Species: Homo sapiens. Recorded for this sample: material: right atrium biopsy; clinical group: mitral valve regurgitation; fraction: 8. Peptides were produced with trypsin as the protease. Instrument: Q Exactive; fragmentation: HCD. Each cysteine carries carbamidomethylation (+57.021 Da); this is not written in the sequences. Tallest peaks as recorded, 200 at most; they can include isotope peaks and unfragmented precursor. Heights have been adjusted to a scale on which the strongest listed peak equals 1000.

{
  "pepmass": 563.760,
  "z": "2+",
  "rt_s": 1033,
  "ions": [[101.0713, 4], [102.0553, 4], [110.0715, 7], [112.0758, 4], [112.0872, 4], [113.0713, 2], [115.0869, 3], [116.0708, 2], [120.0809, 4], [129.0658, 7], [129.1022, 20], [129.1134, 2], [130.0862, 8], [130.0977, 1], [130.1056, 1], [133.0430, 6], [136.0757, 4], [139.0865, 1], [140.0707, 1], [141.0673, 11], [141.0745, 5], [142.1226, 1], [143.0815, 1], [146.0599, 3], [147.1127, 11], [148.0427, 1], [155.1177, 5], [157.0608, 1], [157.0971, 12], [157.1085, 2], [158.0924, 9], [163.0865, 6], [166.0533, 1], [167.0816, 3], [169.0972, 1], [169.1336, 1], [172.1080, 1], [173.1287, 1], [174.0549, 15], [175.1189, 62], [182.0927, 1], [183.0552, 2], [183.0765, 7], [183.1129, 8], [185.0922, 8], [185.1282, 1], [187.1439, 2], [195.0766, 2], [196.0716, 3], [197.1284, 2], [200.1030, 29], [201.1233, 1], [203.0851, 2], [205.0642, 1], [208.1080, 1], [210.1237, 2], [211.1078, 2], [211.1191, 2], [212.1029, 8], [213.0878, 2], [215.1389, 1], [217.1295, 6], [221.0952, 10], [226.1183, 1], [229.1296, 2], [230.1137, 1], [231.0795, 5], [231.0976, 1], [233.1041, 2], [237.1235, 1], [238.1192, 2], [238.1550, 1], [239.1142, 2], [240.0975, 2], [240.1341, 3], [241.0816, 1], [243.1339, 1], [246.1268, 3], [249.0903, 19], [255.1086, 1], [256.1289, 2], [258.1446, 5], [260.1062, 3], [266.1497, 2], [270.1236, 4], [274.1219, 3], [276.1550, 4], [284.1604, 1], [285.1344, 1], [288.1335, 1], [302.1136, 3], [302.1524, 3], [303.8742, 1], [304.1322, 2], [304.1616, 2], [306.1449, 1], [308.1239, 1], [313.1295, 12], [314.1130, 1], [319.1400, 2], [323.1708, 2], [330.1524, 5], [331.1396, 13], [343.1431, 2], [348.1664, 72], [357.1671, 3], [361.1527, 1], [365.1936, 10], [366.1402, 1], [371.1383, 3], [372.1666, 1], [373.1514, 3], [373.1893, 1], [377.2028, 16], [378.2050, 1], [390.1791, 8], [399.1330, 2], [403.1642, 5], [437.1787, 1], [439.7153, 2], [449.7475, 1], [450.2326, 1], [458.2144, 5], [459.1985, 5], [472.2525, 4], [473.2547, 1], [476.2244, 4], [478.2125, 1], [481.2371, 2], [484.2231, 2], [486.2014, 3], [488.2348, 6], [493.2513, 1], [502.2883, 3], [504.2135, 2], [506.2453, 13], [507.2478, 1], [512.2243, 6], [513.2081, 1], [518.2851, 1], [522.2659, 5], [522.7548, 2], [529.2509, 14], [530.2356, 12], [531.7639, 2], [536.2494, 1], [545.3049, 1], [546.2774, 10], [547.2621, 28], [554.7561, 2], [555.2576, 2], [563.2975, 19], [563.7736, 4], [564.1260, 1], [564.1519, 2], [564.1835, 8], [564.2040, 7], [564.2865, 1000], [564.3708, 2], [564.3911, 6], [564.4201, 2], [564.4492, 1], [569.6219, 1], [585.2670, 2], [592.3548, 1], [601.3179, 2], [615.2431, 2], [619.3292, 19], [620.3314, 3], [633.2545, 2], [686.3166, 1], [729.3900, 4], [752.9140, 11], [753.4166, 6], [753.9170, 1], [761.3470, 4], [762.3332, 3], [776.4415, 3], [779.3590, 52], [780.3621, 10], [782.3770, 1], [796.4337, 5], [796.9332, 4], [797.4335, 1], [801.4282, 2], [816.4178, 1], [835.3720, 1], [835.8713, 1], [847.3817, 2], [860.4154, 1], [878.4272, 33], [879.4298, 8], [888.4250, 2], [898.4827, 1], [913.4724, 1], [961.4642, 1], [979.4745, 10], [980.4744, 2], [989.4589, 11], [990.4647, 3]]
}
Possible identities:
1) M(+15.99)TVCLETEK, near certain
PTMs: oxidation on M1; Calculated monoisotopic mass: 1125.5046 Da; Share of listed intensity explained: 16%; Cleavages seen: 8 of 8; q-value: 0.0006; Species: Homo sapiens; Precursor neutral mass: 1125.505 Da; Order not fixed by the main ion series: none
Annotated peaks: 147.1127 [y1]; 276.1550 [y2]; 377.2028 [y3]; 506.2453 [y4]; 619.3292 [y5]; 779.3590 [y6]; 390.1791 [y6++]; 878.4272 [y7]; 439.7153 [y7++]; 979.4745 [y8]; 249.0903 [b2]; 129.1022 [y1-H2O]; 130.0862 [y1-NH3]; 258.1446 [y2-H2O]; 488.2348 [y4-H2O]; 601.3179 [y5-H2O]; 761.3470 [y6-H2O]; 762.3332 [y6-NH3]; 860.4154 [y7-H2O]; 961.4642 [y8-H2O]; 481.2371 [y8-H2O++]; 185.0922 [b2-CH4SO]; 231.0795 [b2-H2O]; 284.1604 [b3-CH4SO]; 686.3166 [b6-CH4SO]; 221.0952 [a2]; 554.7561 [precursor-H2O++]; 343.1431 [int(TVC-H2O)]; 361.1527 [int(TVC)]; 373.1893 [int(VCL)]; 403.1642 [int(CLE)]; 504.2135 [int(CLET)]; 102.0553 [imm(E)]; 133.0430 [imm(C(cam))]; 378.2050 [y3 13C]; 507.2478 [y4 13C]; 555.2576 [precursor-H2O++ 13C]; 620.3314 [y5 13C]; 780.3621 [y6 13C]; 879.4298 [y7 13C]; 980.4744 [y8 13C]